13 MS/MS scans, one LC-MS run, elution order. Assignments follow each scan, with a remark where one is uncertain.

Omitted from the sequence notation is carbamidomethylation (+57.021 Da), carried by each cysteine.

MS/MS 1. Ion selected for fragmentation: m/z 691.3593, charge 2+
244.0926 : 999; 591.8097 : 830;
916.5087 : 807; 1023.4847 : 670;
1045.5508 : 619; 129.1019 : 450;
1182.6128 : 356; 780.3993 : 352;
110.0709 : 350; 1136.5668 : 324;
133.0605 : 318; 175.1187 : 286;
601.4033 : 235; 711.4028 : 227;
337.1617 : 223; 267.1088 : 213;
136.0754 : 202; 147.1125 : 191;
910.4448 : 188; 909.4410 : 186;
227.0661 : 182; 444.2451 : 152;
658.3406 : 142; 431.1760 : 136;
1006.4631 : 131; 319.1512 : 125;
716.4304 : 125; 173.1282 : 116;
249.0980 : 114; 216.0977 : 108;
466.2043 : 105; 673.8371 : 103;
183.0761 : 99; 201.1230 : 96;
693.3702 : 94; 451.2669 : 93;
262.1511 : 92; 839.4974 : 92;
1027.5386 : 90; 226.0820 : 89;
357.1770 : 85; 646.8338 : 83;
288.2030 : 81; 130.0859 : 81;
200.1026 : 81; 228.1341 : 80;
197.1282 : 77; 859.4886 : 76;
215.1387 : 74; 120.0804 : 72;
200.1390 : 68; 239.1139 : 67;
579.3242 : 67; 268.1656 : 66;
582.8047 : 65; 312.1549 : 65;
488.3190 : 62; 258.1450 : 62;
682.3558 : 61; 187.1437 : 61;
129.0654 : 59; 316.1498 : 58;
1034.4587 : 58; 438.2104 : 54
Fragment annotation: {"110.0709": "H immonium", "175.1187": "y1+", "183.0761": "b2-NH3+", "200.1026": "b2+", "262.1511": "y2+", "319.1512": "b3-H2O+", "337.1617": "b3+", "438.2104": "a4+", "466.2043": "b4+", "488.3190": "y4+", "582.8047": "y10-H2O++", "591.8097": "y10++", "601.4033": "y5+", "646.8338": "y11-H2O++", "682.3558": "prec-H2O++", "716.4304": "y6+", "859.4886": "y7+", "916.5087": "y8+", "1027.5386": "y9-H2O+", "1045.5508": "y9+", "1182.6128": "y10+"}
Sequence: AQHEGE[Methyl]DIIISR, probability 0.90
Modified residues: methylation on E6
Bonds covered: 9 of 11
Species: Prevotella intermedia

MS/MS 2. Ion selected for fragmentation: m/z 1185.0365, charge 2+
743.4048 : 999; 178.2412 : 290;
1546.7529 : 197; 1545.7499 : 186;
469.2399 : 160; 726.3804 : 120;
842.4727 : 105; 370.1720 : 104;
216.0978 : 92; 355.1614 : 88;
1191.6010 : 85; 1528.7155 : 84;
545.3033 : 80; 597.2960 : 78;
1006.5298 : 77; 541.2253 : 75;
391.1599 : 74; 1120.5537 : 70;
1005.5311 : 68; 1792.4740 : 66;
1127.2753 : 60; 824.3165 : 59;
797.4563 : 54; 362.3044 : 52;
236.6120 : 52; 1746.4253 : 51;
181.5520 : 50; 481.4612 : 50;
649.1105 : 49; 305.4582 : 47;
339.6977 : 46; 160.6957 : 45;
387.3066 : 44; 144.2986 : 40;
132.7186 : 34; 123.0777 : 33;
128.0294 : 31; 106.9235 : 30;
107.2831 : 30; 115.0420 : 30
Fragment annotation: none made
Sequence: no reliable match

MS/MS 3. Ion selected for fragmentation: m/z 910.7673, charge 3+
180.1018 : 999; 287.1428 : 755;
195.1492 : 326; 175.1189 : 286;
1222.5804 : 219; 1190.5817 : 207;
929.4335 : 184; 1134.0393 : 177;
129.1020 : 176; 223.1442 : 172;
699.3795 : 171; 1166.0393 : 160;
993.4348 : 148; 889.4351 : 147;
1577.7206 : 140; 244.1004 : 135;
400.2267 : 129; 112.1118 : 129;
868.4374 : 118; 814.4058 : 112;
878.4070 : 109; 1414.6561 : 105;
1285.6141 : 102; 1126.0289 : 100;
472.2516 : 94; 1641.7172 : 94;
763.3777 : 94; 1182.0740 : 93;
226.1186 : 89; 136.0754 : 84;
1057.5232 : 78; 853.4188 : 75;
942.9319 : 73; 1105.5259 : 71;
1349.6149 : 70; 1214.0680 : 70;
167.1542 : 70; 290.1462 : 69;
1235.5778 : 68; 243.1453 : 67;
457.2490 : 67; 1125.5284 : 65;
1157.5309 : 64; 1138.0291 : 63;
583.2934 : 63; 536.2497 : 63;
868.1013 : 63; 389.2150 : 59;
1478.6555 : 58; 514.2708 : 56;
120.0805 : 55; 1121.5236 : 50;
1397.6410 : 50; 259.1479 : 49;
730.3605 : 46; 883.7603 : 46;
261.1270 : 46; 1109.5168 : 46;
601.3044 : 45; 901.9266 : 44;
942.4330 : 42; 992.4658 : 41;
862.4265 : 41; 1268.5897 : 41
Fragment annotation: {"120.0805": "F immonium", "136.0754": "Y immonium", "175.1189": "y1+", "259.1479": "a2+", "287.1428": "b2+", "290.1462": "y2+", "389.2150": "y3+", "400.2267": "b3+", "457.2490": "b4+", "472.2516": "y4-CH4SO+", "514.2708": "b5+", "536.2497": "y4+", "583.2934": "b6-H2O+", "601.3044": "b6+", "699.3795": "y6-CH4SO+", "730.3605": "b7-H2O+", "763.3777": "y6+", "814.4058": "y7-CH4SO+", "878.4070": "y7+", "889.4351": "prec-CH4SO+++", "929.4335": "y8-CH4SO+", "942.4330": "y15++", "942.9319": "y15++ iso1", "993.4348": "y8+", "1057.5232": "y9-CH4SO+", "1121.5236": "y9+", "1134.0393": "y20-CH4SO++", "1157.5309": "y20-NH3++", "1166.0393": "y20++", "1190.5817": "y21-CH4SO++", "1214.0680": "y21-NH3++", "1222.5804": "y21++", "1235.5778": "y10+", "1285.6141": "y11-CH4SO+", "1349.6149": "y11+", "1414.6561": "y12-CH4SO+", "1478.6555": "y12+", "1577.7206": "y13-CH4SO+", "1641.7172": "y13+"}
Sequence: [Acetyl]-IMLGGSFVNKYENNKDDNIM[Oxidation]VDR, probability 0.90
Modified residues: acetylation on the N-terminus and oxidation on M20
Bonds covered: 18 of 22

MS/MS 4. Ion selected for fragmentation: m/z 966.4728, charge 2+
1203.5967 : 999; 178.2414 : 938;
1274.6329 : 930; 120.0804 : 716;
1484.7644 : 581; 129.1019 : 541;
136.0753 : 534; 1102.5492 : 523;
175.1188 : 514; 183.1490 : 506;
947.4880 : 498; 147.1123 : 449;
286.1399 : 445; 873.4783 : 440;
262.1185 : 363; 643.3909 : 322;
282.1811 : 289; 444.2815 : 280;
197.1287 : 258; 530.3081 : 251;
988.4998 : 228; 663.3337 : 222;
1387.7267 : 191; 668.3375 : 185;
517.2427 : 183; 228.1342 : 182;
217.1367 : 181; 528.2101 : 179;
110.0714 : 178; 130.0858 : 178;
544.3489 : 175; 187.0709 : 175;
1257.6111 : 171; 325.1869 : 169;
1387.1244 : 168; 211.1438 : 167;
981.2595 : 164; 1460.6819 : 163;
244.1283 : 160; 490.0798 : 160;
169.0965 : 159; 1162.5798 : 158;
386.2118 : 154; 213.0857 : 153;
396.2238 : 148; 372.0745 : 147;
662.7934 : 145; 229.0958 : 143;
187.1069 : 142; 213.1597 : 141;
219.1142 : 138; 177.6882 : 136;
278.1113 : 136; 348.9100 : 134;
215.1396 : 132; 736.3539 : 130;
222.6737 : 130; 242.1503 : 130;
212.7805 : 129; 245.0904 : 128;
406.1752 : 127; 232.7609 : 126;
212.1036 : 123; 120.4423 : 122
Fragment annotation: {"120.0804": "F immonium", "175.1188": "y1+", "187.0709": "b2+", "282.1811": "internal PLA", "325.1869": "internal NPL", "396.2238": "internal NPLA", "528.2101": "b5-NH3+", "530.3081": "y4+", "643.3909": "y5+", "873.4783": "y7+", "988.4998": "y8+", "1102.5492": "y9+", "1203.5967": "y10+", "1257.6111": "y11-NH3+", "1274.6329": "y11+", "1387.7267": "y12+", "1484.7644": "y13+"}
Sequence: GEFNPLATNDTELGK[Acetyl]QR, probability 0.90
Modified residues: acetylation on K15
Bonds covered: 11 of 16

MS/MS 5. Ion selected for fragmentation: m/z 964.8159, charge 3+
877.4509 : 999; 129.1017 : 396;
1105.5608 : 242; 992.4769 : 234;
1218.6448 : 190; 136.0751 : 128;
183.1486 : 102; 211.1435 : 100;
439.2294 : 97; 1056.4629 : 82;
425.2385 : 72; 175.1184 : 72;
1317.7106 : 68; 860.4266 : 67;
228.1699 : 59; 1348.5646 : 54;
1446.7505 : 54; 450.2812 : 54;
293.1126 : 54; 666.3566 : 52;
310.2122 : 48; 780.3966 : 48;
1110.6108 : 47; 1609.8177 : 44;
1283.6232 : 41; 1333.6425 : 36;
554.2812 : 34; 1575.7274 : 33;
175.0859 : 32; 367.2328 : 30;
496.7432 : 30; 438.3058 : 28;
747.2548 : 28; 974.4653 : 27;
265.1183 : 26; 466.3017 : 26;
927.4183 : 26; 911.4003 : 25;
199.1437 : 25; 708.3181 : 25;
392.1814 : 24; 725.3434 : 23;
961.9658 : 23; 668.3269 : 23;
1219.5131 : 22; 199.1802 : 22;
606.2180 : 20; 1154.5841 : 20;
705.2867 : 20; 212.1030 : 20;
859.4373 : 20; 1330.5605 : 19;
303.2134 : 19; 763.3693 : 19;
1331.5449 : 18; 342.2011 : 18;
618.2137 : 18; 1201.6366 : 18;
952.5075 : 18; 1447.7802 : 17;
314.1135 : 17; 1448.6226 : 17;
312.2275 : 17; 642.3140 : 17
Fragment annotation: {"136.0751": "Y immonium", "175.1184": "y1+", "211.1435": "b2-NH3+", "212.1030": "internal PN", "228.1699": "b2+", "265.1183": "internal EY-CO", "293.1126": "internal EY", "303.2134": "y2+", "310.2122": "internal PLV", "342.2011": "internal EVL", "392.1814": "internal YEV", "425.2385": "internal PLVD", "438.3058": "b4+", "439.2294": "y7++", "450.2812": "y3+", "496.7432": "y8++", "554.2812": "internal PLVDE", "642.3140": "b11++", "666.3566": "y5+", "668.3269": "internal PLVDEN", "763.3693": "y6-NH3+", "780.3966": "y6+", "859.4373": "y7-H2O+", "860.4266": "y7-NH3+", "877.4509": "y7+", "952.5075": "b9+", "961.9658": "y15-H2O++", "974.4653": "y8-H2O+", "992.4769": "y8+", "1105.5608": "y9+", "1154.5841": "b10+", "1218.6448": "y10+", "1283.6232": "b11+", "1317.7106": "y11+", "1446.7505": "y12+", "1575.7274": "b13+", "1609.8177": "y13+"}
Sequence: VKPLVDENGW[Oxidation]EYEVLLDPNSEFKR, probability 0.90
Modified residues: oxidation on W10
Bonds covered: 16 of 23

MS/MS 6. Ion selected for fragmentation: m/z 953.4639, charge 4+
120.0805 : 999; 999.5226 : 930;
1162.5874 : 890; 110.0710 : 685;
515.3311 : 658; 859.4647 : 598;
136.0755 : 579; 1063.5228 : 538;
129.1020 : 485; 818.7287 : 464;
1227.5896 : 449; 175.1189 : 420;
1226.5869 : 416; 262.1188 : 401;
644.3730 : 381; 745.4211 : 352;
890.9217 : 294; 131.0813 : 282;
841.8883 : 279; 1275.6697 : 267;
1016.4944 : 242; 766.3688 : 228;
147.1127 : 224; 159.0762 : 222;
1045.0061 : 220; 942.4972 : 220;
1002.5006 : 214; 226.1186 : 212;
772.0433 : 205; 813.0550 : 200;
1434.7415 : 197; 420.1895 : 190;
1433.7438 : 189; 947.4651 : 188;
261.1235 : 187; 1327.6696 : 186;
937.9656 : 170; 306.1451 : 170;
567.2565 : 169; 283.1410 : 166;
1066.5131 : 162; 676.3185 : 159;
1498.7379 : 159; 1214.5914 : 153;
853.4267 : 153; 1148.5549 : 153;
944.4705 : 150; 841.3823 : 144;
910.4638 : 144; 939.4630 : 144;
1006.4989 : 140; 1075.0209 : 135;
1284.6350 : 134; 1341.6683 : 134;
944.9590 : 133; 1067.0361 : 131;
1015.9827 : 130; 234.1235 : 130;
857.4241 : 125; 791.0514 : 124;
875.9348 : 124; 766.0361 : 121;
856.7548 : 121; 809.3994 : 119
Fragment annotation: {"110.0710": "H immonium", "120.0805": "F immonium", "131.0813": "a2+", "136.0755": "Y immonium", "159.0762": "b2+", "175.1189": "y1+", "226.1186": "internal PQ", "234.1235": "internal FN-CO", "262.1188": "internal FN", "283.1410": "internal GPQ", "306.1451": "b3+", "420.1895": "b4+", "515.3311": "y5+", "567.2565": "b5+", "644.3730": "y6+", "745.4211": "y7+", "841.3823": "b14++", "841.8883": "b14++ iso1", "859.4647": "y8+", "890.9217": "b15++", "942.4972": "y9-CH4SO+", "947.4651": "b16++", "999.5226": "y10-CH4SO+", "1002.5006": "y27+++", "1006.4989": "y9+", "1015.9827": "b17++", "1063.5228": "y10+", "1148.5549": "b20-NH3++", "1162.5874": "y11-CH4SO+", "1226.5869": "y11+", "1227.5896": "b22-NH3++", "1275.6697": "y12-CH4SO+", "1433.7438": "y14-CH4SO+", "1434.7415": "y14-CH4SO+ iso1"}
Sequence: SAFNFHTYDIDRVDVLHGPQGTLYGM[Oxidation]NTEGGLIR as its M+1 isotope, probability 0.90
Modified residues: oxidation on M26
Bonds covered: 17 of 33

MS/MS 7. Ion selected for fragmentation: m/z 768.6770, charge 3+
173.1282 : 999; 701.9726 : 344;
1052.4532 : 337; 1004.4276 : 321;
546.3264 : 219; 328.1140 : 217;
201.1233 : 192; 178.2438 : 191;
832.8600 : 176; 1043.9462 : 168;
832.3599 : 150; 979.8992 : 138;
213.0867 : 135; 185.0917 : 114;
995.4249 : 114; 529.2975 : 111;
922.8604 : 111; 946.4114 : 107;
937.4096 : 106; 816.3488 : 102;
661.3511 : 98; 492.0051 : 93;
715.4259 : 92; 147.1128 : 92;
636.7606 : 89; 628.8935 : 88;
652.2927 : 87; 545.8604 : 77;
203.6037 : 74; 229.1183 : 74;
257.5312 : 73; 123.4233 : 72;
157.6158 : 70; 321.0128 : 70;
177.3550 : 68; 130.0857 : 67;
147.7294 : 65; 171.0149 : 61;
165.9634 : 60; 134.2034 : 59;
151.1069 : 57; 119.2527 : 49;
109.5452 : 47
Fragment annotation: {"130.0857": "y1-NH3+", "147.1128": "y1+", "173.1282": "a2+", "185.0917": "internal PD-CO", "201.1233": "b2+", "213.0867": "internal PD", "229.1183": "internal DI", "328.1140": "internal PDD", "529.2975": "y5-NH3+", "546.3264": "y5+", "652.2927": "y11++", "661.3511": "y6+", "701.9726": "y19+++", "832.3599": "y15++", "832.8600": "y15++ iso1", "937.4096": "y17-H2O++", "946.4114": "y17++", "1043.9462": "y19-NH3++", "1052.4532": "y19++"}
Sequence: SLPDDISSADYVQDVDQSALK, carrying a calcium ion in place of two protons (+37.947 Da) at an undetermined site, probability 0.40

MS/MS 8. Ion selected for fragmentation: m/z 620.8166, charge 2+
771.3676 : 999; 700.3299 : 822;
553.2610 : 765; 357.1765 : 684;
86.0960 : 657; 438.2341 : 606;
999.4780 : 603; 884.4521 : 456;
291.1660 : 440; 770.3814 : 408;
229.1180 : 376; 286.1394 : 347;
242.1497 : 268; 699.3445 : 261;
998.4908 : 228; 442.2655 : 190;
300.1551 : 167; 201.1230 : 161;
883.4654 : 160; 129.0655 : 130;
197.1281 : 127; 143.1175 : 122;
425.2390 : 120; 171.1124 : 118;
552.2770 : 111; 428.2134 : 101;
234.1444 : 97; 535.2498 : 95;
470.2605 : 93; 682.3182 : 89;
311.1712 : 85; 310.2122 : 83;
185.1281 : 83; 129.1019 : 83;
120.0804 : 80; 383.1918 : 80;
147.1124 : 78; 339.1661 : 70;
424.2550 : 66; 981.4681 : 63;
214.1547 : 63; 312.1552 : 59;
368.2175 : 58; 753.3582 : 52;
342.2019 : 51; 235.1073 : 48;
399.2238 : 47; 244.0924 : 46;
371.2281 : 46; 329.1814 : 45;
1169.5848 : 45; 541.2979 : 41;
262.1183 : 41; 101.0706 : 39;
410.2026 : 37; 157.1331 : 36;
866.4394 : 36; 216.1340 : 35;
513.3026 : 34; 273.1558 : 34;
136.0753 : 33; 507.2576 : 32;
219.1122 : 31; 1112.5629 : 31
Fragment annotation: {"86.0960": "L/I immonium", "101.0706": "a2+", "120.0804": "F immonium", "129.0655": "b2+", "129.1019": "y1-H2O+", "143.1175": "internal GL-CO", "147.1124": "y1+", "157.1331": "internal LA-CO", "171.1124": "internal GL", "185.1281": "internal LA", "201.1230": "internal LD-CO", "214.1547": "a3+", "216.1340": "y2-H2O+", "219.1122": "internal AF", "229.1180": "internal LD", "234.1444": "y2+", "242.1497": "b3+", "273.1558": "y3-H2O+", "286.1394": "internal GLD", "291.1660": "y3+", "300.1551": "internal DLA", "329.1814": "a4+", "339.1661": "b4-H2O+", "342.2019": "internal LDL", "357.1765": "b4+", "399.2238": "internal GLDL", "438.2341": "y4+", "442.2655": "a5+", "470.2605": "b5+", "513.3026": "a6+", "535.2498": "y5-H2O+", "541.2979": "b6+", "553.2610": "y5+", "682.3182": "y6-H2O+", "700.3299": "y6+", "753.3582": "y7-H2O+", "771.3676": "y7+", "866.4394": "y8-H2O+", "884.4521": "y8+", "981.4681": "y9-H2O+", "999.4780": "y9+", "1112.5629": "y10+", "1169.5848": "y11+"}
Sequence: AGLDLAFN[Deamidated]FGSK, probability 0.98
Modified residues: deamidation on N8
Bonds covered: 11 of 11

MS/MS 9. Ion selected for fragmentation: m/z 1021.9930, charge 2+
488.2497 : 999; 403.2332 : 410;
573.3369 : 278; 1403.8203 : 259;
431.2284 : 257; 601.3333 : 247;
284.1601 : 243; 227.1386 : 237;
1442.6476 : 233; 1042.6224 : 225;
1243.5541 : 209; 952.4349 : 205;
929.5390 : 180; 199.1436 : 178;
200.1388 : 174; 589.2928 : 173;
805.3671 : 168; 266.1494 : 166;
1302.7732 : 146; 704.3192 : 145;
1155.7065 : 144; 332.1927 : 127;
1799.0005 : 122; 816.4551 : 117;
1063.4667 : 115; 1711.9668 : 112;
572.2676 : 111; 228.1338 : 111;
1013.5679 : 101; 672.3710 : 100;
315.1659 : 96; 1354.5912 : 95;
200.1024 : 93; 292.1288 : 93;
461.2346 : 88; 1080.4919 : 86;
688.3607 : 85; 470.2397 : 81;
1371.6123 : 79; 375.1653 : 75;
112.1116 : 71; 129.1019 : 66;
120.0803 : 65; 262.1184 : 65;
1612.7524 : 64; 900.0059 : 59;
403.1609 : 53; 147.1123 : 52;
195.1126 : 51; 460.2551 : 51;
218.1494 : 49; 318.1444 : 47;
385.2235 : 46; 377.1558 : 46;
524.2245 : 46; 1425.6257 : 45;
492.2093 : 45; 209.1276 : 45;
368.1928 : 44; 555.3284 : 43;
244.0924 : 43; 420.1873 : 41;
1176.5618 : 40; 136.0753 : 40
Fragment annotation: {"112.1116": "a1+", "120.0803": "F immonium", "129.1019": "y1-H2O+", "136.0753": "Y immonium", "147.1123": "y1+", "199.1436": "a2+", "200.1024": "internal AQ", "200.1388": "y2-H2O+", "209.1276": "b2-H2O+", "218.1494": "y2+", "227.1386": "b2+", "244.0924": "internal DQ", "262.1184": "internal GFG", "266.1494": "b3-H2O+", "284.1601": "b3+", "292.1288": "internal QY", "315.1659": "y3-NH3+", "332.1927": "y3+", "403.2332": "a4+", "420.1873": "internal QYQ", "431.2284": "b4+", "460.2551": "a5+", "461.2346": "y4+", "470.2397": "b5-H2O+", "488.2497": "b5+", "492.2093": "internal QFTD", "572.2676": "y5-NH3+", "573.3369": "a6+", "589.2928": "y5+", "601.3333": "b6+", "672.3710": "b7+", "704.3192": "y6+", "805.3671": "y7+", "952.4349": "y8+", "1063.4667": "y9-NH3+", "1080.4919": "y9+", "1243.5541": "y10+", "1354.5912": "y11-NH3+", "1371.6123": "y11+", "1425.6257": "y12-NH3+", "1442.6476": "y12+", "1612.7524": "y14+"}
Sequence: [Delta:H(2)C(2)]-LSGFGIAQYQFTDQENAK, probability 0.85
Modified residues: an acetaldehyde adduct on the N-terminus
Bonds covered: 16 of 17

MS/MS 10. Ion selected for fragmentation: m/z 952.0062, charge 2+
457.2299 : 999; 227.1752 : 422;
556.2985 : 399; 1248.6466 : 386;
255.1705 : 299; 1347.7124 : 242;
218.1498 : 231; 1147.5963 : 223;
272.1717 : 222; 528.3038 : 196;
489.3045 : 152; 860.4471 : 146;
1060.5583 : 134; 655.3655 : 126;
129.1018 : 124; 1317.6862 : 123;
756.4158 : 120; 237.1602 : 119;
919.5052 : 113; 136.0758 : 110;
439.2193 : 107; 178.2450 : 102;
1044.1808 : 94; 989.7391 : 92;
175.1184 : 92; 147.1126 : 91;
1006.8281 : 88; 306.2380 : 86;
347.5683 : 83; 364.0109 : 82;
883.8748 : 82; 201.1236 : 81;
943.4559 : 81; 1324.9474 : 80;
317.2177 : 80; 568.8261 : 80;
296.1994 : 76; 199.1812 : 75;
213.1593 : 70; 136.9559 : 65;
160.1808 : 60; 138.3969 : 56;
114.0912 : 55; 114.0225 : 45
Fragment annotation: {"114.0912": "a1+", "129.1018": "y1-H2O+", "147.1126": "y1+", "201.1236": "y2-NH3+", "218.1498": "y2+", "227.1752": "a2+", "237.1602": "b2-H2O+", "255.1705": "b2+", "317.2177": "y3+", "439.2193": "b4-H2O+", "457.2299": "b4+", "489.3045": "y5+", "528.3038": "a5+", "556.2985": "b5+", "655.3655": "b6+", "756.4158": "b7+", "860.4471": "y9+", "1060.5583": "y11+", "1147.5963": "y12+", "1248.6466": "y13+", "1347.7124": "y14+"}
Sequence: [Acetyl]-VLSDVVTSTVNDAATAVAK, probability 0.90
Modified residues: acetylation on the N-terminus
Bonds covered: 11 of 18

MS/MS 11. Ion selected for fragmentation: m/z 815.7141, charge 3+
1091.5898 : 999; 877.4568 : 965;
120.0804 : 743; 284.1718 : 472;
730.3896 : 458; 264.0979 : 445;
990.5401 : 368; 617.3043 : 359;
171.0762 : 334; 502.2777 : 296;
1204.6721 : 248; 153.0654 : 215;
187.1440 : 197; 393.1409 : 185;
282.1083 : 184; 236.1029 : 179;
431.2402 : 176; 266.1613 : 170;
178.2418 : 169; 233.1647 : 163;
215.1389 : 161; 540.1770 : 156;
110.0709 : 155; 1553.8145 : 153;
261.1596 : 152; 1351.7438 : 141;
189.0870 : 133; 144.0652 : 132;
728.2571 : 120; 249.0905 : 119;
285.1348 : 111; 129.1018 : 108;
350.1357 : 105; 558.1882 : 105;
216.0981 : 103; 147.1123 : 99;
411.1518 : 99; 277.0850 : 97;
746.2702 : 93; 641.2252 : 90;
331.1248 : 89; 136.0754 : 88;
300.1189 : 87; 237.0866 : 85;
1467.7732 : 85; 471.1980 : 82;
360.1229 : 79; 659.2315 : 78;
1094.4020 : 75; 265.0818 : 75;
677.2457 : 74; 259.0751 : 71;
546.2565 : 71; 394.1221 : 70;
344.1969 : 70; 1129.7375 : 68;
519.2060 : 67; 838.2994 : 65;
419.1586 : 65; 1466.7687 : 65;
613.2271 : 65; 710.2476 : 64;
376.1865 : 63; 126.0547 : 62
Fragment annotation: {"110.0709": "H immonium", "120.0804": "F immonium", "129.1018": "y1-H2O+", "144.0652": "a1+", "147.1123": "y1+", "171.0762": "internal TS-H2O", "187.1440": "internal IT-CO", "189.0870": "internal TS", "215.1389": "internal IT", "216.0981": "internal SQ", "233.1647": "internal FI-CO", "249.0905": "internal M[Oxidation]T", "259.0751": "internal EM[Oxidation]-H2O", "261.1596": "internal FI", "266.1613": "y2-H2O+", "277.0850": "internal EM[Oxidation]", "282.1083": "b2-H2O+", "284.1718": "y2+", "285.1348": "internal FH", "300.1189": "b2+", "331.1248": "internal QSD", "350.1357": "internal SDF", "376.1865": "internal DFI", "411.1518": "b3-H2O+", "431.2402": "y3+", "471.1980": "internal DAFH", "502.2777": "y4+", "558.1882": "b4-H2O+", "617.3043": "y5+", "659.2315": "b5-H2O+", "677.2457": "b5+", "730.3896": "y6+", "746.2702": "b6-H2O+", "877.4568": "y7+", "990.5401": "y8+", "1091.5898": "y9+", "1094.4020": "b9+", "1204.6721": "y10+", "1351.7438": "y11+", "1466.7687": "y12+", "1467.7732": "y12+ iso1", "1553.8145": "y13+"}
Sequence: [Acetyl]-EQEM[Oxidation]TSQSDFITLFIDAFHK, probability 0.70

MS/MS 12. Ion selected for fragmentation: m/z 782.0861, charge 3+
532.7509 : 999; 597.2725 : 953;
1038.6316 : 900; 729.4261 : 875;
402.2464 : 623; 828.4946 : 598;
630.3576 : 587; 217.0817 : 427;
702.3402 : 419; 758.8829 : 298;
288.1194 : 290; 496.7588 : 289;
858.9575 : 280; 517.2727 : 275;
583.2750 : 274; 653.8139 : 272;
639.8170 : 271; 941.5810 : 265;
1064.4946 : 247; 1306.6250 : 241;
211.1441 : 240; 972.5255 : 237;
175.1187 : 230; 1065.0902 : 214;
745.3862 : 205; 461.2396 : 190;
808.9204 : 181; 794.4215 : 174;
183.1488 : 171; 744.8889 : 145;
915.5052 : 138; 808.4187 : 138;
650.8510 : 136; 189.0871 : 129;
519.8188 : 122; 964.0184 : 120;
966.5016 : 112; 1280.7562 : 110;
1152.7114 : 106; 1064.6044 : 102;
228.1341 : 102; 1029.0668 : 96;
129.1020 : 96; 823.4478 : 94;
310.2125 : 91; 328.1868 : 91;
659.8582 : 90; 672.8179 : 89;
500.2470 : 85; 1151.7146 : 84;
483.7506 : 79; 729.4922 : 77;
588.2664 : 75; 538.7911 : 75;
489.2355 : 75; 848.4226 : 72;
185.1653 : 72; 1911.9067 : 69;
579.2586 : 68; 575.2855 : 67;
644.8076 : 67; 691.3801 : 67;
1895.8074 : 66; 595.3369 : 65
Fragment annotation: {"175.1187": "y1+", "183.1488": "internal LP-CO", "189.0871": "a2+", "211.1441": "internal LP", "217.0817": "b2+", "228.1341": "internal LN", "288.1194": "b3+", "310.2125": "internal PLV", "328.1868": "internal VID", "402.2464": "y3+", "500.2470": "y4-NH3+", "517.2727": "y4+", "519.8188": "y9++", "630.3576": "y5+", "729.4261": "y6+", "823.4478": "y14++", "828.4946": "y7+", "858.9575": "y15++", "915.5052": "y16++", "941.5810": "y8+", "964.0184": "y17-NH3++", "972.5255": "y17++", "1029.0668": "y18++", "1038.6316": "y9+", "1064.4946": "b10+", "1151.7146": "y10+", "1152.7114": "y10+ iso1", "1280.7562": "y11+", "1306.6250": "b12+"}
Sequence: SEALNLAVIDELPLVVIDVQR and a calcium ion in place of two protons (+37.947 Da), position not fixed by the fragments, probability 0.90

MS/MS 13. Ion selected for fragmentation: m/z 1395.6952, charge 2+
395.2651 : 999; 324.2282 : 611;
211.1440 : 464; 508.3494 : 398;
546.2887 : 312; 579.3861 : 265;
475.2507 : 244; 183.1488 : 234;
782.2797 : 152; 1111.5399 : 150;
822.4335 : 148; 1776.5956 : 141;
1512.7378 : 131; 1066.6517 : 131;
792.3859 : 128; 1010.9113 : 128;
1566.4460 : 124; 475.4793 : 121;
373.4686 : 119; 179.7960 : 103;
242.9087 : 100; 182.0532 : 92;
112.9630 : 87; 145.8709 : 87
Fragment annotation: {"183.1488": "a2+", "211.1440": "b2+", "324.2282": "b3+", "395.2651": "b4+", "475.2507": "y4+", "508.3494": "b5+", "546.2887": "y5+", "579.3861": "b6+", "822.4335": "y7+", "1111.5399": "y10+"}
Sequence: [Delta:H(2)C(2)]-ALIALAGEANDDVTADLMTGYIAAQEK, probability 0.40

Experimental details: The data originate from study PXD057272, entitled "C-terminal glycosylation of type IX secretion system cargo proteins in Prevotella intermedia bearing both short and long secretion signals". The material is from Prevotella intermedia ATCC 25611 = DSM 20706. Experimental condition: strain: ATCC 25611; medium: brain-heart infusion and tryptic soy broth with hemin, vitamin K and cysteine; time: 24 h growth. Peptides were produced with trypsin as the protease. The instrument in this experiment was Orbitrap Fusion Lumos.